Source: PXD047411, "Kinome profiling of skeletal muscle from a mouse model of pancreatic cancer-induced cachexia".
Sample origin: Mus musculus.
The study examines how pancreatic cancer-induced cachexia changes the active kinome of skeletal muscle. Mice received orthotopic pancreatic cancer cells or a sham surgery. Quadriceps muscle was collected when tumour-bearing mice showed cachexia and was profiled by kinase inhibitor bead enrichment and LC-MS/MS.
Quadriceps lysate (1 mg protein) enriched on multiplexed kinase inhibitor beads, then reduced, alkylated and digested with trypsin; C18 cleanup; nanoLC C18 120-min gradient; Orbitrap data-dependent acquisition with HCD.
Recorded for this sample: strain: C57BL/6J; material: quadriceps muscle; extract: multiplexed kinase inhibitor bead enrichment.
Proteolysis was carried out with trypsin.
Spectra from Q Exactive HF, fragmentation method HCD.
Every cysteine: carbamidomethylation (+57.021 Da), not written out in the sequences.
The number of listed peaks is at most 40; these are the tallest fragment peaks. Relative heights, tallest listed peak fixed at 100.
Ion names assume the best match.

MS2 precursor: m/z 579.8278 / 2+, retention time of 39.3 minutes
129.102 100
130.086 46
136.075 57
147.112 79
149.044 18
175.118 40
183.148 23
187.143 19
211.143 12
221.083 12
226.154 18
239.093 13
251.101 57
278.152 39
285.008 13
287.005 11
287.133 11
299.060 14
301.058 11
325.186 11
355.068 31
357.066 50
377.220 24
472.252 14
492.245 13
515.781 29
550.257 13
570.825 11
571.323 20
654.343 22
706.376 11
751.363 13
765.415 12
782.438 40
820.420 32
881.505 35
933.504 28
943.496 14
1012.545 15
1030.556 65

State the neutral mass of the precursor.
1157.641 Da, from (m/z − 1.00728) × 2.

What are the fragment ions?
129.102,y1-18
130.086,y1-17
147.112,y1
183.148,internal PL-28
211.143,internal PL
226.154,b2
278.152,y2
325.186,internal PLN
377.220,y3
492.245,y4
515.781,y9(2+)
570.825,parent-18(2+)
654.343,internal PLNTLD
706.376,y6
765.415,b7-17
782.438,b7
820.420,y7
881.505,b8
933.504,y8
1012.545,b9
1030.556,y9

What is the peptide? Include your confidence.
KPLNTLDVMK
Conf.: 99%

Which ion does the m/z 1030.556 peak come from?
Peak m/z 1030.556 -> y9: the last 9 residues (PLNTLDVMK), charge 1+.

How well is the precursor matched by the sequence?
Calc. m/z 579.8312, error -5.8 ppm.

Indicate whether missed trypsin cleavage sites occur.
No.

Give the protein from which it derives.
Synaptopodin-2 (Synpo2, Q91YE8), residues 950 to 959.